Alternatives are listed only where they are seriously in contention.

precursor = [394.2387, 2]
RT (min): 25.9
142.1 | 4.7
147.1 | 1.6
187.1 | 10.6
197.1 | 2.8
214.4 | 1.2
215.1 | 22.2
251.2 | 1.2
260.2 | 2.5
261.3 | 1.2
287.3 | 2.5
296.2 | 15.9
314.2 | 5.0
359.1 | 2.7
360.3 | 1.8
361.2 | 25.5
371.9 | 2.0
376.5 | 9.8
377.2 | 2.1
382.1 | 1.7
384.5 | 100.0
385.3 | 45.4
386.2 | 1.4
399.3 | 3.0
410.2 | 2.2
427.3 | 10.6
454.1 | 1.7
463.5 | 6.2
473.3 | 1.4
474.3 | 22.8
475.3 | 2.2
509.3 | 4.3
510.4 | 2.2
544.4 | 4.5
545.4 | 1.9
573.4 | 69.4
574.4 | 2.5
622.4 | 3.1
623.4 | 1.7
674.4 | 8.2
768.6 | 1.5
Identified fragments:
187.1	a2
197.1	b2-H2O
215.1	b2
296.2	b3-H2O
314.2	b3
361.2	y3
399.3	a4
427.3	b4
474.3	y4
475.3	y4 M+1
573.4	y5
574.4	y5 M+1
674.4	y6
Sequence: ITVLGER [very high]
Calculated monoisotopic mass: 786.4600 Da
Error: +3.7 ppm
Matched intensity: 49%
Backbone bonds with an ion: 4 of 6
Source protein: ESX-3 secretion system protein EccC3 (eccC3, P9WNA9)
Position in protein: 215-221
Organism: Mycobacterium tuberculosis
Order not shown by the fragments: G5-R7

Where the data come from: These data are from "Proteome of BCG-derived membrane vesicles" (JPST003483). Species: Mycobacterium tuberculosis variant bovis BCG. Sample details: strain: BCG; material: membrane vesicles; extract: SDS-PAGE in-gel tryptic digest. Enzyme used for proteolysis: trypsin. Recorded on LTQ Orbitrap Velos Pro. Expect fragment mass errors of up to 0.5 m/z.